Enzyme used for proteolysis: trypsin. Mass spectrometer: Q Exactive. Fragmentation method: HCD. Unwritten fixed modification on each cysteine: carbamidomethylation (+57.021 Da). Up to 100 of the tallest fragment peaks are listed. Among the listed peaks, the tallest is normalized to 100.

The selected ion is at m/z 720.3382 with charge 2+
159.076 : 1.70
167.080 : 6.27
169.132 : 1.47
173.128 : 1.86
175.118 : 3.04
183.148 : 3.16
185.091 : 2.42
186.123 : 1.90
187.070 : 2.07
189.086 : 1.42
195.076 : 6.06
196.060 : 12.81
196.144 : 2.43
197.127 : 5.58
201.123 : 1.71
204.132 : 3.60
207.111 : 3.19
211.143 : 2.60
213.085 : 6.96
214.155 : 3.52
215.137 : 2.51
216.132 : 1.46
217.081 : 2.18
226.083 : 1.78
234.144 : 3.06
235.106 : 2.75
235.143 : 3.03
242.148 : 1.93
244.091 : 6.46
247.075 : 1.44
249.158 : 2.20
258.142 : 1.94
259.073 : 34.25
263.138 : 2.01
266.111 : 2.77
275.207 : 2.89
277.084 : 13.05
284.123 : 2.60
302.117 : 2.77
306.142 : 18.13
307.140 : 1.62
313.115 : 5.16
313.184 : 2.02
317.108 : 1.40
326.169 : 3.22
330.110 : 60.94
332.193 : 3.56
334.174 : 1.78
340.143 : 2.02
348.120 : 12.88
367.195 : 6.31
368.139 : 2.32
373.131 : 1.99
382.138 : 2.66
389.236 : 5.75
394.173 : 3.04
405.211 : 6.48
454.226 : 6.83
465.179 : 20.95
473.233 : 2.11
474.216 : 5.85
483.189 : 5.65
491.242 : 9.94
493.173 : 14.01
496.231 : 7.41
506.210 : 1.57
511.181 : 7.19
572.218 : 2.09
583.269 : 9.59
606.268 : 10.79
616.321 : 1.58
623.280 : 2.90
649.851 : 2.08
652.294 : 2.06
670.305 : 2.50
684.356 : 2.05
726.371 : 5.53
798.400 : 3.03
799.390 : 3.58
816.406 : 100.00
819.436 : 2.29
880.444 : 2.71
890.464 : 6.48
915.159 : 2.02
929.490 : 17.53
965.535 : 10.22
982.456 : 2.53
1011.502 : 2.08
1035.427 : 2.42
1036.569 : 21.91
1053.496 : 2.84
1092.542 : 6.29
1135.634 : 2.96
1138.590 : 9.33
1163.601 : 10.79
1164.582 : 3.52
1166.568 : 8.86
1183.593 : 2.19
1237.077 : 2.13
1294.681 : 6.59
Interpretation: EM(+15.99)AYIPLDQESK
Confidence: 99%
Mods: oxidation on M2
Chemical formula: C62H98N14O23S
Precursor mass error: -2.2 ppm
Share of listed intensity explained: 55%
Bond coverage: 7 of 11
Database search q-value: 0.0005
Observed mass: 1438.662 Da
Order taken from the database: E1-M2, P6-L7, Q9-E10, S11-K12
Labelled peaks: [(816.406, "y(7)"), (330.110, "b(3)-H2O"), (259.073, "b(2)-H2O"), (929.490, "y(8)"), (493.173, "b(4)-H2O"), (277.084, "b(2)"), (348.120, "b(3)"), (606.268, "y(5)"), (491.242, "y(4)"), (583.269, "int(PLDQE)"), (511.181, "b(4)"), (213.085, "b(2)-CH4SO"), (454.226, "int(PLDQ)"), (244.091, "int(DQ)"), (1092.542, "y(9)"), (474.216, "y(4)-NH3"), (483.189, "a(4)"), (326.169, "int(PLD)"), (207.111, "int(AY-CO)"), (183.148, "int(IP-CO)"), (234.144, "y(2)"), (798.400, "y(7)-H2O"), (235.106, "int(AY)"), (382.138, "int(M(+15.99)AY)"), (284.123, "b(3)-CH4SO"), (211.143, "int(IP)"), (217.081, "int(ES)"), (473.233, "y(4)-H2O"), (373.131, "int(DQE)"), (216.132, "y(2)-H2O"), (189.086, "int(ES-CO)")]